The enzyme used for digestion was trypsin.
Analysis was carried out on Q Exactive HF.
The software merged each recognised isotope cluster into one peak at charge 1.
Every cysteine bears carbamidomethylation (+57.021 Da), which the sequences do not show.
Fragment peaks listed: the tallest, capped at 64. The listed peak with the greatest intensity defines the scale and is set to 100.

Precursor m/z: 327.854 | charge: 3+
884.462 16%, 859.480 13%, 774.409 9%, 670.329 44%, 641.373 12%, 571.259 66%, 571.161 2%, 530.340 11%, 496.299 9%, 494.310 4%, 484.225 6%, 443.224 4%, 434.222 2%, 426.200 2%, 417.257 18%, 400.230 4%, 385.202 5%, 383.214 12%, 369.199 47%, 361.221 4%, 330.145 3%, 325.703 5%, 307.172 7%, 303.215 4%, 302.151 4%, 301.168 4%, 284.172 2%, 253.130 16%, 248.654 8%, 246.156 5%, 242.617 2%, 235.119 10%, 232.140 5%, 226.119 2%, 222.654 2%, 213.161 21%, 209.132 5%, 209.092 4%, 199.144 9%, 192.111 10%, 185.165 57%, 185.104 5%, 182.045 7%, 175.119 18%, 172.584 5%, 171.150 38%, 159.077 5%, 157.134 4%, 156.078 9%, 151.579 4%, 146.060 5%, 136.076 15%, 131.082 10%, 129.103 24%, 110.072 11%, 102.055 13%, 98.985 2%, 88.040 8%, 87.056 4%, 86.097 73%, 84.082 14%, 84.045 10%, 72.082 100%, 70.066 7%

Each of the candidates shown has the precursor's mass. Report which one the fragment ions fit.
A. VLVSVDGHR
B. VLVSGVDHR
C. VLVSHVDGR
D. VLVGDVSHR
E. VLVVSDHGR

Choice E (VLVVSDHGR). Ion matches (b and y): 8 for A, 4 for B, 5 for C, 4 for D and 10 for E.

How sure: confident, 99%
What each peak is: 72.082 (imm(V)); 86.097 (imm(L/I)); 88.040 (imm(D)); 110.072 (imm(H)); 171.150 (internal-VV-CO); 175.119 (y(1)); 185.104 (y(3)²⁺); 185.165 (a(2)); 199.144 (internal-VV); 213.161 (b(2)); 232.140 (y(2)); 242.617 (y(4)²⁺); 369.199 (y(3)); 385.202 (y(7)²⁺); 484.225 (y(4)); 571.259 (y(5)); 670.329 (y(6))